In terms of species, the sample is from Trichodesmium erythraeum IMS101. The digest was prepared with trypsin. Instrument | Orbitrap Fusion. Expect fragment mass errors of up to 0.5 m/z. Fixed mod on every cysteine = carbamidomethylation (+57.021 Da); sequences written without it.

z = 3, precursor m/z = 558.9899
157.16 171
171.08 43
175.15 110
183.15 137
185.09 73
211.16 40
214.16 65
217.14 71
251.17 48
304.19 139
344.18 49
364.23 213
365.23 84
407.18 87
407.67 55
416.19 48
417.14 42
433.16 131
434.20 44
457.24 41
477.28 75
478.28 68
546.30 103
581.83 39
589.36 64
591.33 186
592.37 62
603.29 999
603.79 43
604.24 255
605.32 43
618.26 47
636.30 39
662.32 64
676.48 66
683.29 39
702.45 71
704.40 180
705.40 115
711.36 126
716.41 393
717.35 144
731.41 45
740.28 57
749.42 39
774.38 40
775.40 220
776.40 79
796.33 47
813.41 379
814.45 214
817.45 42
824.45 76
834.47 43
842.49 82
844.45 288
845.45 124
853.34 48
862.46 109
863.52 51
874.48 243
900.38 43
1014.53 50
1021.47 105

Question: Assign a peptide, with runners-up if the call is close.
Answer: ILHLGGLASPIGIEER, probability 0.99

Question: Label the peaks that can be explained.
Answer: 603.29 is y5, 716.41 is y6, 813.41 is y7, 844.45 is b9-H2O, 775.40 is b8, 814.45 is y7+i, 364.23 is b3, 591.33 is b6, 704.40 is b7, 157.16 is y1-H2O, 717.35 is y6+i, 304.19 is y2, 433.16 is y3, 845.45 is b9-H2O+i, 175.15 is y1, 862.46 is b9, 546.30 is y4, 407.18 is y7(2+), 776.40 is b8+i, 477.28 is b4, 217.14 is y3(2+), 592.37 is b6+i, 863.52 is b9+i, 416.19 is y3-NH3, 434.20 is y3+i, 900.38 is y8